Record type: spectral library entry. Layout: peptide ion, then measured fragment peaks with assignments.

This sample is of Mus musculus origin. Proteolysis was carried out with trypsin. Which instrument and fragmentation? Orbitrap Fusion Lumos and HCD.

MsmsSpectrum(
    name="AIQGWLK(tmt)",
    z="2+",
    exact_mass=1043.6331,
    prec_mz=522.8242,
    ions=[(120.081, 3), (136.076, 5), (157.134, 38, "a(2)"), (159.092, 16, "Imm-W"), (168.077, 10), (172.097, 10), (178.200, 6), (185.128, 10, "b(2)"), (186.087, 10, "QG internal"), (187.086, 5), (200.092, 10), (201.123, 3), (230.170, 26, "whole tag"), (237.168, 3), (242.150, 3, "IQ internal"), (244.108, 4, "GW internal"), (257.113, 4), (298.191, 4), (313.187, 4, "b(3)"), (327.145, 5), (327.166, 6), (329.239, 3), (329.710, 3), (354.156, 3), (355.140, 8), (370.208, 4, "b(4)"), (372.140, 4), (372.167, 8, "QGW internal"), (376.276, 100, "y(1)"), (421.758, 13), (473.328, 27), (489.360, 83, "y(2)"), (499.344, 4), (560.360, 11), (673.444, 3), (675.438, 32, "y(3)"), (732.460, 68, "y(4)"), (842.508, 3), (843.492, 16, "y(5)-NH3"), (860.518, 11, "y(5)")]
)
Estimated confidence: near certain, 98%

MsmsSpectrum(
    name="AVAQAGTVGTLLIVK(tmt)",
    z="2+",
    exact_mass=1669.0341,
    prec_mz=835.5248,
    ions=[(120.081, 7), (143.118, 29, "a(2)"), (171.113, 33, "b(2)"), (178.203, 31), (183.076, 8), (200.103, 38, "AQ internal"), (212.103, 9), (230.170, 48, "whole tag"), (242.150, 12, "b(3)"), (254.150, 19), (259.177, 14), (271.140, 15, "AQA internal"), (283.140, 7), (299.171, 12, "VAQ internal"), (311.171, 7), (323.135, 9), (325.187, 11), (370.209, 12, "b(4)"), (376.276, 100, "y(1)"), (382.209, 12), (385.245, 13, "GTLL internal"), (396.225, 7), (411.199, 7), (441.246, 10, "b(5)"), (473.329, 15), (475.344, 93, "y(2)"), (510.267, 8), (581.305, 9, "b(7)-H2O"), (588.428, 81, "y(3)"), (624.372, 8), (701.513, 62, "y(4)"), (814.597, 34, "y(5)"), (915.644, 23, "y(6)"), (954.655, 10, "y(7)-H2O"), (972.666, 96, "y(7)"), (1071.734, 31, "y(8)"), (1172.781, 12, "y(9)"), (1211.792, 8, "y(10)-H2O"), (1229.803, 35, "y(10)"), (1300.839, 19, "y(11)")]
)
Estimated confidence: near certain, 99%

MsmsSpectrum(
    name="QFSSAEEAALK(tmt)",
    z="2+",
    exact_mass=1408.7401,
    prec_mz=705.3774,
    ions=[(120.081, 19, "Imm-F"), (157.061, 7), (178.201, 9), (186.091, 11), (201.087, 11, "AE internal"), (203.118, 8), (228.098, 9), (230.129, 38), (230.170, 35, "whole tag"), (231.113, 67), (248.139, 48, "a(2)"), (258.124, 19, "b(2)-H2O"), (259.093, 7, "EE internal"), (259.108, 27, "b(2)-NH3"), (276.134, 17, "b(2)"), (312.119, 8, "AEE-H2O internal"), (330.130, 11, "AEE internal"), (345.156, 12, "b(3)-H2O"), (346.140, 17, "b(3)-NH3"), (363.167, 11, "b(3)"), (376.276, 100, "y(1)"), (387.166, 7), (397.151, 41), (414.177, 10), (415.161, 25), (432.188, 8, "b(4)-H2O"), (486.199, 17), (489.360, 86, "y(2)"), (560.397, 90, "y(3)"), (631.434, 93, "y(4)"), (632.268, 9, "b(6)-H2O"), (696.372, 11, "prec-H2O++"), (742.466, 15, "y(5)-H2O"), (760.477, 68, "y(5)"), (761.310, 8, "b(7)-H2O"), (871.509, 16, "y(6)-H2O"), (889.519, 61, "y(6)"), (960.556, 32, "y(7)"), (1047.588, 29, "y(8)"), (1134.620, 55, "y(9)")]
)
Estimated confidence: near certain, 99%

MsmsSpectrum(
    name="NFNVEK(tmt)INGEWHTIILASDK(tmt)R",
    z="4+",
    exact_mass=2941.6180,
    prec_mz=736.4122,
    ions=[(120.081, 27, "Imm-F"), (136.075, 23), (159.091, 17, "Imm-W"), (175.119, 11, "y(1)"), (178.205, 19), (230.170, 38, "whole tag"), (234.123, 33, "a(2)"), (245.092, 9, "b(2)-NH3"), (262.118, 28, "b(2)"), (266.692, 45, "y(2)++"), (320.091, 20), (324.145, 9, "WH internal"), (376.161, 11, "b(3)"), (376.276, 17), (433.175, 9), (485.250, 12), (487.307, 11, "EK(tmt) internal"), (532.377, 33, "y(2)"), (572.866, 11, "y(8)++"), (623.390, 29, "y(9)++"), (691.919, 17, "y(10)++"), (700.414, 14, "NVEK(tmt) internal"), (701.325, 28), (772.362, 42), (780.793, 10), (785.461, 13), (805.472, 10, "y(5)"), (834.399, 11), (843.399, 100), (856.830, 9), (894.842, 16), (918.556, 18, "y(6)"), (935.012, 9, "y(14)++"), (935.514, 14, "y(14)++ iso1"), (942.467, 18), (1031.641, 19, "y(7)"), (1057.494, 23), (1144.725, 15, "y(8)"), (1197.553, 17), (1245.772, 19, "y(9)")]
)
Estimated confidence: near certain, 99%